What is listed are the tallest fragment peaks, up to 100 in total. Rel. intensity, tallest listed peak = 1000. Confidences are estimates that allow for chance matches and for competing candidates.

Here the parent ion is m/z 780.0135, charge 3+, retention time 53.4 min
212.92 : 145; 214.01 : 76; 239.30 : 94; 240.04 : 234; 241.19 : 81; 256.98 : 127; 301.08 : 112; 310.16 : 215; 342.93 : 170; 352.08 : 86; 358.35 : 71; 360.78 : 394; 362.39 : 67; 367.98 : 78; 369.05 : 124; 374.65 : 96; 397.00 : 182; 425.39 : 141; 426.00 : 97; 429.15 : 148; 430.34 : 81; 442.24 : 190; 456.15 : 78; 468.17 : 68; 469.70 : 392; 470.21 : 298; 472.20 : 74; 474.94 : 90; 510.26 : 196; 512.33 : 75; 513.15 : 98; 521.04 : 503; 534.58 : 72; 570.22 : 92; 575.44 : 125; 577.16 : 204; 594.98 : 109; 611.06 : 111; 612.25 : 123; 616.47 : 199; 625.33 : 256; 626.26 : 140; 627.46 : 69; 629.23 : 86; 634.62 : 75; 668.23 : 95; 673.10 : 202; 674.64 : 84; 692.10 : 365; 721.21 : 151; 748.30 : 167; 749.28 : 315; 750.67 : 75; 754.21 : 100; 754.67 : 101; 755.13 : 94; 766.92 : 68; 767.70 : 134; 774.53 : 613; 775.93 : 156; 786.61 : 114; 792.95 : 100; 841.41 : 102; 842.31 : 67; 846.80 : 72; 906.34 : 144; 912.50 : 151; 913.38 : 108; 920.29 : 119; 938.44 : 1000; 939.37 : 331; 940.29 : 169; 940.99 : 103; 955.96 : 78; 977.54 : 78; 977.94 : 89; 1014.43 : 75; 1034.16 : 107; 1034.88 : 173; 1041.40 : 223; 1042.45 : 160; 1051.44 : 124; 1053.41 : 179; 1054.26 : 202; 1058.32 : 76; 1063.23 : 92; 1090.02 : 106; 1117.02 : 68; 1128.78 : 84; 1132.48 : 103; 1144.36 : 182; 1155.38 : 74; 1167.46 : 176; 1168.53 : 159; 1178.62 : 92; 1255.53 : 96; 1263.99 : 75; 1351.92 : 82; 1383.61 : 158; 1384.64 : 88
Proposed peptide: QQEGWHYELNDPSEDISYK
Reliability: 0.99
Theoretical neutral mass: 2337.0186 Da
Error: +0.0 ppm
Matched intensity: 31%
Termini: one end was not made by the enzyme
Order taken from the database: Q1-W5, H6-E8, I16-S17, Y18-K19
Interpreted peaks:
310.16  y2
510.26  y4
625.33  y5
754.21  y6
841.41  y7
938.44  y8
469.70  y8^2+
1053.41  y9
1167.46  y10
629.23  b5
1058.32  b8
749.28  b12^2+
792.95  b13^2+
240.04  b2-NH3
612.25  b5-NH3
748.30  b6-H2O
1041.40  y17^2+ or b8-NH3
626.26  y5 isotope
842.31  y7 isotope
939.37  y8 isotope
1168.53  y10 isotope

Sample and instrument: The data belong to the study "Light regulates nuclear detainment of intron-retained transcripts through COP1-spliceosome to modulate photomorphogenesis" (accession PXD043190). Sample organism: Arabidopsis thaliana. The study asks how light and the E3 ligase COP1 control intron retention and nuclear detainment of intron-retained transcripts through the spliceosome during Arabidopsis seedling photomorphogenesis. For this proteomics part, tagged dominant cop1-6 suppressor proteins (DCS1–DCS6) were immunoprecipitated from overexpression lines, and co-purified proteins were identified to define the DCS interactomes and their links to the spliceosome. Recorded for this sample: genotype: DCS5 overexpression (YFP tag); treatment: immunoprecipitation bait DCS5 (YFP tag). Proteolysis: trypsin. Spectra from Orbitrap Fusion, fragmentation method HCD. MS2 resolution: low (0.5 m/z tolerance).